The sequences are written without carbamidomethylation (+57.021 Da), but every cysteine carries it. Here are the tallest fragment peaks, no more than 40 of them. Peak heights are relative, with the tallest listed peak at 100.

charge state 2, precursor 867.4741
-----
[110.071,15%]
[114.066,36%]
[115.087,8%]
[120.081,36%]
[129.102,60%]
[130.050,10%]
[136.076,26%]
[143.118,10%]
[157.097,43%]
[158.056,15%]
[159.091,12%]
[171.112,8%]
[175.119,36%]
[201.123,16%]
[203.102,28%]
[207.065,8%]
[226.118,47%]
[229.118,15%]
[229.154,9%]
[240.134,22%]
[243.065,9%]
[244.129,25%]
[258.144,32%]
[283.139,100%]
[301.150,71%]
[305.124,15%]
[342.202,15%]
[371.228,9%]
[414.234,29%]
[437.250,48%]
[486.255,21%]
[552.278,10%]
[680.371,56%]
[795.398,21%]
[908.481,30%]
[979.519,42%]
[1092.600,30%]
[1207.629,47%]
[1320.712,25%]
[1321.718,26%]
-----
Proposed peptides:
  [Carbamyl]-LSGLLDLALDKDYVR | probable, 90%
Mods: carbamylation on the N-terminus | Molecular formula: C77H128N20O25 | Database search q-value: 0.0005 | Measured neutral mass: 1732.934 Da | Order not shown by the fragments: Y13-V14
Fragment ions: 129.10 = a1; 136.08 = Y immonium; 143.12 = int(GL-CO); 157.10 = b1; 171.11 = int(GL); 175.12 = y1; 201.12 = int(LD-CO); 226.12 = b2-H2O; 229.12 = int(LD); 240.13 = int(SGL-H2O); 244.13 = b2; 258.14 = int(SGL); 283.14 = b3-H2O; 301.15 = b3; 342.20 = int(LLD); 371.23 = int(SGLL); 414.23 = b4; 437.25 = y3; 552.28 = y4; 680.37 = y5; 795.40 = y6; 908.48 = y7; 979.52 = y8; 1092.60 = y9; 1207.63 = y10; 1320.71 = y11; 1321.72 = y11 13C

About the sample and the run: The analysed material came from Rattus norvegicus. Recorded for this sample: method: nanoLC-MS/MS, data-dependent acquisition, label-free. The protease used was trypsin.